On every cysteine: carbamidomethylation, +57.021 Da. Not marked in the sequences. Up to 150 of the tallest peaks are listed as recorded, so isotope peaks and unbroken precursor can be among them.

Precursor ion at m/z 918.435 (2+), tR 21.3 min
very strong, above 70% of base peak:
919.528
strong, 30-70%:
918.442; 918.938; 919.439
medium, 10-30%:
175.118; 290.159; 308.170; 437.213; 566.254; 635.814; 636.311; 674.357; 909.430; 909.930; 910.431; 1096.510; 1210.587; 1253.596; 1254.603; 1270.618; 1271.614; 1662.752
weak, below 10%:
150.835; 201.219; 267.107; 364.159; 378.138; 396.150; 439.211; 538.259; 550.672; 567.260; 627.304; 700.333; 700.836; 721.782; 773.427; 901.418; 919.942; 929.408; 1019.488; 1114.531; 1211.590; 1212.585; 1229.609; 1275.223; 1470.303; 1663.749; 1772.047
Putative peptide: GLHEEPHEIANYRDR
Assignment confidence: 90%
PTMs: none | Formula: C78H118N26O26 | Matched intensity: 67% | Species: Flavobacterium johnsoniae | Precursor neutral mass: 1834.855 Da
Fragment annotation:
- 175.118: y1 +R
- 1270.618: y10
- 635.814: y10++
- 700.333: y11++ +E
- 308.170: b3 +GLH
- 437.213: b4 +E
- 566.254: b5 +E
- 929.408: b8 +PHE
- 1019.488: y8-NH3
- 1253.596: y10-NH3
- 627.304: y10-NH3++
- 290.159: b3-H2O
- 538.259: a5
- 901.418: a8
- 909.430: parent-H2O++
- 909.930: parent-NH3++
- 918.442: parent++
- 267.107: int(HE)
- 364.159: int(EPH)
- 378.138: int(HEE-H2O)
- 396.150: int(HEE)
- 567.260: b5 M+1
- 636.311: y10++ M+1
- 700.836: y11++ M+1
- 910.431: parent-NH3++ M+1
- 918.938: parent++ M+1
- 919.439: parent++ M+2
- 919.942: parent++ M+3
- 1254.603: y10-NH3 M+1
- 1271.614: y10 M+1

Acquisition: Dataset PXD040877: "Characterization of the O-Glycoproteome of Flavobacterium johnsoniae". Derived from Flavobacterium johnsoniae UW101. Peptides were produced with trypsin as the protease. Mass spectrometer: Orbitrap Fusion Lumos.